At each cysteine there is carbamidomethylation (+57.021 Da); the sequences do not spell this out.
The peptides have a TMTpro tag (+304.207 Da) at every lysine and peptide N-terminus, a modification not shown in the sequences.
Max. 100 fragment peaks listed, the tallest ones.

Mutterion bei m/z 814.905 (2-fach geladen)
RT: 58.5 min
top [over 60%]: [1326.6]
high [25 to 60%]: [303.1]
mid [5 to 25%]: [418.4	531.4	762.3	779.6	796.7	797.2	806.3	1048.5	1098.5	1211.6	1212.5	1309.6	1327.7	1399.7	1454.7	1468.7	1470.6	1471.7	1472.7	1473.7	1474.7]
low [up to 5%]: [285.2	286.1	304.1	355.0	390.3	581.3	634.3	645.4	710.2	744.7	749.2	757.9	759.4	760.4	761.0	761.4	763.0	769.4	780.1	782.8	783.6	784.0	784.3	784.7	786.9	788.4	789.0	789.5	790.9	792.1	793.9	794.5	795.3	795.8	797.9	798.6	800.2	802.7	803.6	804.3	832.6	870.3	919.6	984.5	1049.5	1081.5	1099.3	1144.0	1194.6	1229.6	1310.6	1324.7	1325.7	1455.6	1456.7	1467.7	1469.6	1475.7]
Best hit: LLNNCEYDQR - confident
Monoisotopic mass: 1627.7949 Da | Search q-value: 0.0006 | Source protein: cAMP-binding proteins-catabolite gene activator and regulatory subunit of cAMP-dependent protein kinase (KY5_5379, A0A291QFU9) | Protein's organism: Streptomyces formicae | Peptide ends: one end was not made by the enzyme | Residues the ladder does not order: Y7-D8
Peak assignments:
286.1 y2-NH3
303.1 y2
390.3 a1
418.4 b1
531.4 b2
581.3 y4
645.4 b3
759.4 b4
760.4 b4 isotope
919.6 b5
984.5 y7
1048.5 b6
1049.5 b6 isotope
1098.5 y8
1099.3 y8 isotope
1211.6 y9
1212.5 y9 isotope
1309.6 b8-NH3
1310.6 b8-NH3 isotope
1326.6 b8
1327.7 b8 isotope
1454.7 b9
1455.6 b9 isotope

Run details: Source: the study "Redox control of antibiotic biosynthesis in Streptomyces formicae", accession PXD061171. Taxonomy: Streptomyces formicae. The sample: material: whole-cell biomass; medium: SFM agar; time: 5 days growth. Digest: trypsin. Spectra from Orbitrap Eclipse, fragmentation method CID. Low-resolution MS/MS; allow 0.5 m/z on fragment masses.